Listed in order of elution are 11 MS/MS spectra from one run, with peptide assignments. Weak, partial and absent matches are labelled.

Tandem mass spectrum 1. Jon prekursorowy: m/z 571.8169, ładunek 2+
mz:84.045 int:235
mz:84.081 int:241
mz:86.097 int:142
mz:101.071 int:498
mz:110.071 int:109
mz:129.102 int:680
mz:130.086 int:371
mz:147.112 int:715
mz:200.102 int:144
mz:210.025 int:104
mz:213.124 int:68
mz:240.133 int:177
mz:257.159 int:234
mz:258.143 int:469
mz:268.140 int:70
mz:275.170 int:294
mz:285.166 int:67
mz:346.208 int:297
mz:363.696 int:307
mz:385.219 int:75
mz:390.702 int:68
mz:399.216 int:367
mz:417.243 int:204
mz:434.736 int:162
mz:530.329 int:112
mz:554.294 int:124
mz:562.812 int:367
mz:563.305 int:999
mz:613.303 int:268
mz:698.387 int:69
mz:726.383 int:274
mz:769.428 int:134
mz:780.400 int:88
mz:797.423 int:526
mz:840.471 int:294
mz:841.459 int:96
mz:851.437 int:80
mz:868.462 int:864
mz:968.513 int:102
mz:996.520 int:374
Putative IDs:
1) QRQAELAAQK - high, 99%
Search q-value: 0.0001
Fragment ions:
precursor-NH3 2+ 563.305
b8 868.462
y1 147.112
y1-H2O 129.102
b7 797.423
a1 101.071
y2-NH3 258.143
b9 996.520
y1-NH3 130.086
b7 2+ 399.216
precursor-H2O 2+ 562.812
b6 2+ 363.696
y3 346.208
y2 275.170
a8 840.471
b6 726.383
b5 613.303
immonium K-NH3 84.081
immonium E-H2O 84.045
y2-H2O 257.159
y4 417.243
b8 2+ 434.736
QA internal 200.102
immonium L/I 86.097
a7 769.428
y5 530.329
b7-NH3 780.400
b8-NH3 851.437
b2-NH3 268.140
a6 698.387
b7-NH3 2+ 390.702
b2 285.166

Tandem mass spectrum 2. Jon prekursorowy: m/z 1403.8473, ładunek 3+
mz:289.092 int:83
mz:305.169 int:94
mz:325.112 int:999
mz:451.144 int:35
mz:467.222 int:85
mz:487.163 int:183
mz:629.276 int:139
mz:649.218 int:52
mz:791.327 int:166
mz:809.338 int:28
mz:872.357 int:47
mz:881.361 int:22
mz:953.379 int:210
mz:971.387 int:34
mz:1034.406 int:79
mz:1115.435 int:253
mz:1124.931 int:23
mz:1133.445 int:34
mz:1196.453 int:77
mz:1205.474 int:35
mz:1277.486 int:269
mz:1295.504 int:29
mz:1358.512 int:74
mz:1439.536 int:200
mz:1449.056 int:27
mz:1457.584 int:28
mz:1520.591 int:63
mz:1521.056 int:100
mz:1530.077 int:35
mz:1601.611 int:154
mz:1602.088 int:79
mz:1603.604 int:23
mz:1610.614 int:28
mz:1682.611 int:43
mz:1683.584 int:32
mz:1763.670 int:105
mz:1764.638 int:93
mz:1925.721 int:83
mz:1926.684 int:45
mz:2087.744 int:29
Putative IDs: no confident match

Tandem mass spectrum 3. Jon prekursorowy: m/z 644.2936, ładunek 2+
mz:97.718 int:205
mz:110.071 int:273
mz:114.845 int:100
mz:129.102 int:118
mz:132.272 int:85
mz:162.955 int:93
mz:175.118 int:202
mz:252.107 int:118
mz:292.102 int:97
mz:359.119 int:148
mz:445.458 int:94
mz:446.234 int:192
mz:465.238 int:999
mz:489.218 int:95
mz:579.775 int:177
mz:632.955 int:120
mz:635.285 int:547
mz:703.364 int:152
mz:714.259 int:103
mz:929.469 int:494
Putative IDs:
1) EGGDPEEKGVDR - fairly high, 90%
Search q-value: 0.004
Fragment ions:
y8 2+ 465.238
precursor-H2O 2+ 635.285
y8 929.469
y1 175.118
y4 446.234
y11 2+ 579.775
y6 703.364
b4 359.119
b7 714.259

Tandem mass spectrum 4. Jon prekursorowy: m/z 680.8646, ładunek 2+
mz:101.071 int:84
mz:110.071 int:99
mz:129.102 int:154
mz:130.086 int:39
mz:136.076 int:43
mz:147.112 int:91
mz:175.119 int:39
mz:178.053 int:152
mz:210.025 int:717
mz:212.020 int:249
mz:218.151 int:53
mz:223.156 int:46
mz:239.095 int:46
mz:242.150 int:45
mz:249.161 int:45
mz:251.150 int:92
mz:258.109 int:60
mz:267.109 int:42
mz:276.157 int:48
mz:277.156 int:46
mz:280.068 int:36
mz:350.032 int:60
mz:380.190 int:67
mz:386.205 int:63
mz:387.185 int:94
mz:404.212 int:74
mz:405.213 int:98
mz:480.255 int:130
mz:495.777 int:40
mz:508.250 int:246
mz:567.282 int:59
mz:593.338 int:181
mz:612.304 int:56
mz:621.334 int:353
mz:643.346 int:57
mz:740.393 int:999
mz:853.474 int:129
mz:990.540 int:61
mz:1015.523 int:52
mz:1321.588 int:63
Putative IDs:
1) AGLEHLPPAEQAK - high, 99%
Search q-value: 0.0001
Fragment ions:
y7 740.393
b6 621.334
b5 508.250
a6 593.338
y1-H2O 129.102
a5 480.255
y8 853.474
immonium H 110.071
HL internal 251.150
y1 147.112
a2 101.071
LEH internal 380.190
y9 990.540
EQ internal 258.109
y6 643.346
y2 218.151
b10 1015.523
HL-CO internal 223.156
b3 242.150
EH internal 267.109
y9 2+ 495.777
y1-NH3 130.086

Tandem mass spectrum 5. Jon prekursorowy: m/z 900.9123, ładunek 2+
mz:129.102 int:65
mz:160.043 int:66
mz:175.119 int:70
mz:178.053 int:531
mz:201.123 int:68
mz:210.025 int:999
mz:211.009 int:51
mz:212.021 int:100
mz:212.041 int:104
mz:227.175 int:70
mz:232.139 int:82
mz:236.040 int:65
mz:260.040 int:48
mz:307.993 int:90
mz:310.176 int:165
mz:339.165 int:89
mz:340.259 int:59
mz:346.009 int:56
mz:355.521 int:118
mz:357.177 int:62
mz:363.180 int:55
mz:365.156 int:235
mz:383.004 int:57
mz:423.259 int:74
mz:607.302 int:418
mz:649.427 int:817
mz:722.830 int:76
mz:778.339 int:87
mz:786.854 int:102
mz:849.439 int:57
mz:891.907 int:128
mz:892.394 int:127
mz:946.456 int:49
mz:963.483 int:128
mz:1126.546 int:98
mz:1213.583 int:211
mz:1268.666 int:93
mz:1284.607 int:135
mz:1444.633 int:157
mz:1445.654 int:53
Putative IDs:
1) EVQC(+57.02)ASYNNKPFMGR - high, 99%
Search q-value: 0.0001
Fragment ions:
y5 607.302
y10 1213.583
y12 1444.633
y11 1284.607
precursor-H2O 2+ 891.907
y8 963.483
precursor-NH3 2+ 892.394
y13 2+ 786.854
y9 1126.546
b3-H2O 339.165
y13-NH3 2+ 778.339
y2 232.139
y12 2+ 722.830
y1 175.119
a2 201.123
b3 357.177
y7 849.439
y3 363.180
y8-NH3 946.456

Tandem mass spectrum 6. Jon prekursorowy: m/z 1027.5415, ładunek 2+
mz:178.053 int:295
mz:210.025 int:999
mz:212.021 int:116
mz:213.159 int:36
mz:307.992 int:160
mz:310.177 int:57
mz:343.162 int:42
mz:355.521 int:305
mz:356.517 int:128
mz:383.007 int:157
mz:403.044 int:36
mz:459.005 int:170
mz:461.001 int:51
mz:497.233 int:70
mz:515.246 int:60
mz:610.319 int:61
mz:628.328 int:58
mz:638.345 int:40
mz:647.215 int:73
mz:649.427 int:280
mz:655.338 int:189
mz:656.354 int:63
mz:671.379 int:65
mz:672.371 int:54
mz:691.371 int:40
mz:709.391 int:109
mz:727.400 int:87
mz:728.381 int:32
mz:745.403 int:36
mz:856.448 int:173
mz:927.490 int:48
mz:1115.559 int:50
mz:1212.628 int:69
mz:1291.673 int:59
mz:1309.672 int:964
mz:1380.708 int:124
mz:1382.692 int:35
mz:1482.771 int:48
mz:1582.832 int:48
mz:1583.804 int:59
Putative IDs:
1) LVSTATTAPPSTAPSGPGSVQK - fairly high, 90%
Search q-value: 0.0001; Source protein: Transcription initiation factor TFIID subunit 6 (TAF6, P49848)
Fragment ions:
y14 1309.672
y14 2+ 655.338
y9 856.448
y15 1380.708
b8-H2O 727.400
y13 1212.628
b7-H2O 656.354
y14-H2O 1291.673
y7 672.371
y12 1115.559
y17 1582.832
y10 927.490
b8 745.403
b2 213.159
b15 1382.692

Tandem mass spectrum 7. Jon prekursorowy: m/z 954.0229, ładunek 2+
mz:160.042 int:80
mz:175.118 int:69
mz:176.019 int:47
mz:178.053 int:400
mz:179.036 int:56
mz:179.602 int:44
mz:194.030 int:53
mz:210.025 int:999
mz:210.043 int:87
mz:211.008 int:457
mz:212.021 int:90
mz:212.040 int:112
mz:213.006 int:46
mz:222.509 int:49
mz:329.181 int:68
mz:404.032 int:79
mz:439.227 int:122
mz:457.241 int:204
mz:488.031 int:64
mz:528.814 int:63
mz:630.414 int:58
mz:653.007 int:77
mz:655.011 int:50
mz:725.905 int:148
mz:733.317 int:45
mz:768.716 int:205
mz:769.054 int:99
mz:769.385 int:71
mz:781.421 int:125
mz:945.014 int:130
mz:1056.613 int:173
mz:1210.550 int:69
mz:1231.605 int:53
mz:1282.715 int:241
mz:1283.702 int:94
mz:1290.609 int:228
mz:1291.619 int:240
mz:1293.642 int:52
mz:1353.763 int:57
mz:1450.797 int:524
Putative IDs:
1) EAKQPAPEPPKPYSLVR - fairly high, 90%
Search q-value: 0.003; Source protein: Serine/arginine repetitive matrix protein 2 (SRRM2, Q9UQ35)
Fragment ions:
y13 1450.797
y11 1282.715
b4 457.241
y9 1056.613
y13 2+ 725.905
precursor-H2O 2+ 945.014
y14-NH3 2+ 781.421
b4-H2O 439.227
y1 175.118
b3 329.181
y9 2+ 528.814
y12 1353.763

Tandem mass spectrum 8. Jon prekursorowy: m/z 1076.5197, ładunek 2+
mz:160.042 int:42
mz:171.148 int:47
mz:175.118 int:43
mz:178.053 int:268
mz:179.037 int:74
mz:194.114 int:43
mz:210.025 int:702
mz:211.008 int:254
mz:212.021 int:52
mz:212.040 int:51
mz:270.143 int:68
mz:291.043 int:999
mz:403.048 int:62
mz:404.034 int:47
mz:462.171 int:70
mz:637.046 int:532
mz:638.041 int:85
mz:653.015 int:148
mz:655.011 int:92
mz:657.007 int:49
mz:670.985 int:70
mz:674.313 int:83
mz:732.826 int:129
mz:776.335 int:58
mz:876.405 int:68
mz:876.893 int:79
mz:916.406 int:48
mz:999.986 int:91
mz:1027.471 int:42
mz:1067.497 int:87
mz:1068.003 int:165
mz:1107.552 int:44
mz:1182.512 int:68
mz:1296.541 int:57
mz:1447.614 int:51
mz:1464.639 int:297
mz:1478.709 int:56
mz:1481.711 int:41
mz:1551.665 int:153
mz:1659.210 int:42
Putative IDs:
1) LSSLSLSPANHENQPSEGER - fairly high, 90%
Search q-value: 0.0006; Source protein: Meiosis regulator and mRNA stability factor 1 (MARF1, Q9Y4F3)
Fragment ions:
y13 1464.639
precursor-NH3 2+ 1068.003
y14 1551.665
y13 2+ 732.826
precursor-H2O 2+ 1067.497
y6 674.313
y16 2+ 876.405
y10 1182.512
b3-H2O 270.143
y14 2+ 776.335
y11 1296.541
b14 1478.709
y13-NH3 1447.614
y8 916.406
b11 1107.552
y1 175.118

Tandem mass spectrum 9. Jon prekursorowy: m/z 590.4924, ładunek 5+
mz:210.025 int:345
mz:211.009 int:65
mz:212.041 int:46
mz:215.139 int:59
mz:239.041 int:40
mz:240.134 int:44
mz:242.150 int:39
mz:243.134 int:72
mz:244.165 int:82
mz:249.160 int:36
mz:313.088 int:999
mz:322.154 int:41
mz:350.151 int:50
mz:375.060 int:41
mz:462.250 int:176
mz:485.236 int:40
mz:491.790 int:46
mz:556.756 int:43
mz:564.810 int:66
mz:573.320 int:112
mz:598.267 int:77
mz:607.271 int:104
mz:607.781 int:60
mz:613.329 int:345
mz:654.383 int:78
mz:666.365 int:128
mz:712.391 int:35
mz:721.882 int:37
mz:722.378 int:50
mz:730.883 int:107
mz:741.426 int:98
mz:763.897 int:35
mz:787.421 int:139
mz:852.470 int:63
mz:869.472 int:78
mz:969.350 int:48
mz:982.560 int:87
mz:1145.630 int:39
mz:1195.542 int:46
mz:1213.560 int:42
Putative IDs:
1) SSQSIVHSNGNTYLEWYLQKPGQSPK - fairly high, 90%
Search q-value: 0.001
Fragment ions:
y6 613.329
y13 2+ 787.421
y11 2+ 666.365
y10 2+ 573.320
y12 2+ 730.883
y7 741.426
y9 982.560
y2 244.165
y8 869.472
b12-NH3 2+ 598.267
y10-NH3 2+ 564.810
y8-NH3 852.470
y12-NH3 2+ 722.378
y9 2+ 491.790
b12-NH3 1195.542
b5-H2O 485.236
y10 1145.630
y12-H2O 2+ 721.882

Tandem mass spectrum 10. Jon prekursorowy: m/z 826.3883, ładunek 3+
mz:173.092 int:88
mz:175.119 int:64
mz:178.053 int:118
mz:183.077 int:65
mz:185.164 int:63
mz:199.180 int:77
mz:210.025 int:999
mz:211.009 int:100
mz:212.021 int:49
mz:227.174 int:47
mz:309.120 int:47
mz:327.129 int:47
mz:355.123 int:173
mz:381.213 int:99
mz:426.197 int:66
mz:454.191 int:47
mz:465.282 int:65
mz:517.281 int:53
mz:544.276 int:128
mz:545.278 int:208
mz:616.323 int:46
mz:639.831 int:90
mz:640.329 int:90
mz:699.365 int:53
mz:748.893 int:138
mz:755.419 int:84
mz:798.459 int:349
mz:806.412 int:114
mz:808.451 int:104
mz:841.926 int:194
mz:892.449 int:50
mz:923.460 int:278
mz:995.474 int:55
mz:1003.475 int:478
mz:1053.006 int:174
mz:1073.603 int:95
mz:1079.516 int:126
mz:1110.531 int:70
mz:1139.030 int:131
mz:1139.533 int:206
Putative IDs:
1) EAGDVC(+57.02)YADVYRDGTGVVEFVR - fairly high, 90%
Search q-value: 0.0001
Fragment ions:
y17 2+ 1003.475
y16 2+ 923.460
y20 2+ isotope 1139.533
y15 2+ 841.926
y18 2+ 1053.006
b4-H2O 355.123
y13 2+ 748.893
y20 2+ 1139.030
y14 2+ 806.412
a2 173.092
y19 2+ 1110.531
b2-H2O 183.077
y1 175.119
y12 2+ 699.365
b5-H2O 454.191

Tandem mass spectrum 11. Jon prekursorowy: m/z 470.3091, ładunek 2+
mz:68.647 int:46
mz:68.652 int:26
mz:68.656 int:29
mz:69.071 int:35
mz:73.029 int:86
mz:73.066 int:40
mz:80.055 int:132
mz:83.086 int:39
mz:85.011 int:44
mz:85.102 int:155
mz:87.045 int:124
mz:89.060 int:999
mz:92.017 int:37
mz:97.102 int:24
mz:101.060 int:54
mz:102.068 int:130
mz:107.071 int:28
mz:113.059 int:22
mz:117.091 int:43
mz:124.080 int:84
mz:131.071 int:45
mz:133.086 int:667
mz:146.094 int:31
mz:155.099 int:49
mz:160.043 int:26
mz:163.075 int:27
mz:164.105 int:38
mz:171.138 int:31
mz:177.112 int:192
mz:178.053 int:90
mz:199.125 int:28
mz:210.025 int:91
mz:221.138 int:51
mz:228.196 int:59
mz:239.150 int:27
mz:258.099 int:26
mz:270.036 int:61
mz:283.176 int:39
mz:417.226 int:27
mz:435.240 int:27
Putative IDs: unassigned

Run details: Organisms in this study: Homo sapiens and Mus musculus. Digestion enzyme: trypsin. Acquisition instrument: Q Exactive.